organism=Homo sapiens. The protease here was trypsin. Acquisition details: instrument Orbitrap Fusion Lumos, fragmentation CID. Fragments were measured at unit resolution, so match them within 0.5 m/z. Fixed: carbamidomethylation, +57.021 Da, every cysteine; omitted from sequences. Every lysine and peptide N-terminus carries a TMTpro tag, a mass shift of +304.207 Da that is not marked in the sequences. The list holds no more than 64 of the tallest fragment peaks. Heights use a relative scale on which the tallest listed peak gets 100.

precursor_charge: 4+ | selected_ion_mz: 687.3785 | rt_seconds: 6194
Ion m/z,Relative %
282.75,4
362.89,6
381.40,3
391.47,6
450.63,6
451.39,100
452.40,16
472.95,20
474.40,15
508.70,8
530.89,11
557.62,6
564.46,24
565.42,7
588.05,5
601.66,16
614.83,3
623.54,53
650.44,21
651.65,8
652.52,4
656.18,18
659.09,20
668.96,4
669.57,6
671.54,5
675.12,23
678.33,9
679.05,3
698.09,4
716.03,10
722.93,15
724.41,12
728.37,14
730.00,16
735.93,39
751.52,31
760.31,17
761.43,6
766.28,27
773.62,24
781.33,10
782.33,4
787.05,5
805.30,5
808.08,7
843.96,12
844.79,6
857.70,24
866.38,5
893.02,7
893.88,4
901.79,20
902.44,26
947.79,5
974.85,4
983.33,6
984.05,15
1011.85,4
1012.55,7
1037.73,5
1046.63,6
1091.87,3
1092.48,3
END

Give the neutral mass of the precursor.
Neutral mass: 2745.485 Da; formula: (m/z − 1.00728) × 4.

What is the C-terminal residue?
Lysine [K].

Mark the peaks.
y1 451.39; y2 564.46; y2 2+ 282.75; y3 724.41; y3 2+ 362.89; y4 781.33; y4 2+ 391.47; y5 2+ 472.95; y8 2+ 601.66; y10 2+ 716.03; y11 2+ 751.52; y12 2+ 787.05; y13 2+ 843.96; b9 2+ 623.54; b10 2+ 659.09; b11 2+ 722.93; b12 2+ 773.62; b15 2+ 902.44; b4-H2O 671.54; b14-H2O 2+ 857.70; y1 13C 452.40; y2 13C 565.42; y4 13C 782.33

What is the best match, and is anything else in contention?
VLTAEELNAAQTSVAYGCIK [99%]